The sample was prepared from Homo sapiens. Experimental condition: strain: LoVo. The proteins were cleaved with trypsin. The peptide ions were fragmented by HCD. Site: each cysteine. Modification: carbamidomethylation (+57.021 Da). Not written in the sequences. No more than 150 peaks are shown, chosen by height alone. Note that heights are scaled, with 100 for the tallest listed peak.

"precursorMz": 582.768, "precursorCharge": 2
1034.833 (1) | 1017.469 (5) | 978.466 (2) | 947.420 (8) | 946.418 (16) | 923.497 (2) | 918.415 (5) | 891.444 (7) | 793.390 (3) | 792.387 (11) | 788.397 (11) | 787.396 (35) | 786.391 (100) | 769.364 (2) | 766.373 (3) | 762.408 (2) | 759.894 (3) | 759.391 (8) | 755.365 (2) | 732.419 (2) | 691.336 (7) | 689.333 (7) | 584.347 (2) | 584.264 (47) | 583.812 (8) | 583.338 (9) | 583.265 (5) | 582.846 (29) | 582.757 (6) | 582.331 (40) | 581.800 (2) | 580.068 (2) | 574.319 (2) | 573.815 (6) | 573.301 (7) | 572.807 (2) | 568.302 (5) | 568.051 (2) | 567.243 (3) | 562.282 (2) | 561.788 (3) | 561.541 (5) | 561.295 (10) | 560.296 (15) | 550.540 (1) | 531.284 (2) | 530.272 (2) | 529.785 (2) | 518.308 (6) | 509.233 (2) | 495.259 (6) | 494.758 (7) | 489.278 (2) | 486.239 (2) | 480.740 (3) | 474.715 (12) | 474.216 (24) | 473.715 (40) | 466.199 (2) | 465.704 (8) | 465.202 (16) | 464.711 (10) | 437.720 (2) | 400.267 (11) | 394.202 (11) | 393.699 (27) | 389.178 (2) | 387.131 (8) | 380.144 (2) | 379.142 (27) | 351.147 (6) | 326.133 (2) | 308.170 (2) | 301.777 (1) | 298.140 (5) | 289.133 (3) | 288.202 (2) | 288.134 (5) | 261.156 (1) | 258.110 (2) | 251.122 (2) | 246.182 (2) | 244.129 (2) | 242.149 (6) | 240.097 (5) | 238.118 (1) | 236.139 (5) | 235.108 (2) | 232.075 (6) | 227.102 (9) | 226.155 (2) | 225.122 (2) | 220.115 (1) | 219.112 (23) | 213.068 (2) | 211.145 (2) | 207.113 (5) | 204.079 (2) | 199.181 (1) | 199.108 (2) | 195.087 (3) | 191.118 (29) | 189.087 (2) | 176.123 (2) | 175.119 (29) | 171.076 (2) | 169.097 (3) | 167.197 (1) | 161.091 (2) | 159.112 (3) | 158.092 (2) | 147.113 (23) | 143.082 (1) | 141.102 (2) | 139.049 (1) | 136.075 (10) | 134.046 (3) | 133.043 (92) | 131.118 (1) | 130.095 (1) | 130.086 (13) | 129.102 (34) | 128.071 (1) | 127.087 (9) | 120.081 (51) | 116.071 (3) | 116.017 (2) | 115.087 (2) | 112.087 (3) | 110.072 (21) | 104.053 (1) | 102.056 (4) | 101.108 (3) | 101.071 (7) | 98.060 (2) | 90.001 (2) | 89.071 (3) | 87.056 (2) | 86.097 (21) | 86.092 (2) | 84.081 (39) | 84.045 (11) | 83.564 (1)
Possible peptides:
  FACPECPKR: 0.99
PTMs: only the fixed ones
Elemental formula: C49H77N15O14S2
Theoretical neutral mass: 1163.5216 Da
Matched intensity: 57%
Bond coverage: 7 of 8
Neutral mass: 1163.521 Da
Peak annotations: 786.391 -> y6, 133.043 -> imm C(cam), 120.081 -> imm F, 473.715 -> y7^2+, 84.081 -> imm K-NH3, 787.396 -> y6 M+1, 175.119 -> y1, 191.118 -> a2, 379.142 -> b3, 393.699 -> y6^2+, 474.216 -> y7^2+ M+1, 219.112 -> b2, 465.202 -> y7-NH3^2+, 946.418 -> y7, 560.296 -> y4, 474.715 -> y7^2+ M+2, 788.397 -> y6 M+2, 394.202 -> y6^2+ M+1, 400.267 -> y3, 84.045 -> imm E-H2O, 561.295 -> y4 M+1, 464.711 -> y7-H2O^2+, 227.102 -> PE internal, 465.704 -> y7-NH3^2+ M+1, 947.420 -> y7 M+1, 387.131 -> CPE internal, 689.333 -> y5, 351.147 -> a3, 232.075 -> AC internal, 102.056 -> imm E, 101.108 -> imm K, 112.087 -> imm R-NH3, 134.046 -> imm C(cam) M+1, 509.233 -> y8^2+, 158.092 -> y1-NH3, 226.155 -> PK internal, 380.144 -> b3 M+1, 199.108 -> PE-CO internal, 769.364 -> y6-NH3, 176.123 -> y1 M+1, 204.079 -> AC-CO internal, 220.115 -> b2 M+1